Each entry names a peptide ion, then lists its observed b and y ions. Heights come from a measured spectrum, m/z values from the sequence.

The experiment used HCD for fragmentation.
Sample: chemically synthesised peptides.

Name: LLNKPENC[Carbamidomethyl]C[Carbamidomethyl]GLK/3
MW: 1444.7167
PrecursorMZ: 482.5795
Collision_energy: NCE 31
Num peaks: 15
147.113 75 y1
227.175 16 b2
260.197 37 y2
317.218 3 y3
485.245 1 b8²⁺
489.213 21 y8²⁺
553.260 17 y9²⁺
610.282 40 y10²⁺
637.280 8 y5
666.824 25 y11²⁺
695.409 1 b6
751.323 4 y6
880.365 10 y7
977.418 100 y8
1105.513 1 y9

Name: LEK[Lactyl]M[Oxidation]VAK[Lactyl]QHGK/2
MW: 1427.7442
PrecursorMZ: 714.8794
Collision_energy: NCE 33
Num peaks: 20
147.113 6 y1
204.134 30 y2
243.134 21 b2
341.193 52 y3
443.250 56 b3
469.252 22 y4
493.758 5 y8²⁺
590.285 14 b4
593.816 54 y9²⁺
658.337 9 y10²⁺
669.368 52 y5
689.354 6 b5
740.405 100 y6
760.391 3 b6
839.473 79 y7
960.507 4 b7
986.509 45 y8
1186.625 24 y9
1225.625 3 b9
1315.667 3 y10

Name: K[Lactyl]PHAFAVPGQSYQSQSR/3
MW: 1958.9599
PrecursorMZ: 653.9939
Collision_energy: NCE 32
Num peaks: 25
175.119 1 y1
298.176 1 b2
362.692 1 b6²⁺
384.685 1 y6²⁺
390.210 1 y3
412.227 1 b7²⁺
435.235 1 b3
477.242 3 y4
489.264 1 b9²⁺
492.231 1 y8²⁺
506.272 1 b4
569.268 2 y10²⁺
653.341 24 b5
654.321 100 y12²⁺
724.378 2 b6
763.373 1 y14²⁺
768.363 2 y6
785.886 1 b14²⁺
823.446 3 b7
855.396 3 y7
977.520 1 b9
983.454 1 y8
1040.476 2 y9
1137.528 1 y10
1192.611 1 b11

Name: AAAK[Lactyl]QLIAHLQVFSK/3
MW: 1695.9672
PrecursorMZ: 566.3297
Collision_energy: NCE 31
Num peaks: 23
143.081 95 b2
147.113 100 y1
214.119 30 b3
234.145 27 y2
381.213 18 y3
429.745 6 y7²⁺
465.264 22 y8²⁺
521.806 9 y9²⁺
542.293 15 b5
578.348 12 y10²⁺
608.340 16 y5
655.377 22 b6
721.424 20 y6
742.435 24 y12²⁺
768.461 1 b7
777.954 3 y13²⁺
813.472 6 y14²⁺
839.499 2 b8
858.483 15 y7
929.520 21 y8
1042.604 30 y9
1155.688 3 y10
1283.747 12 y11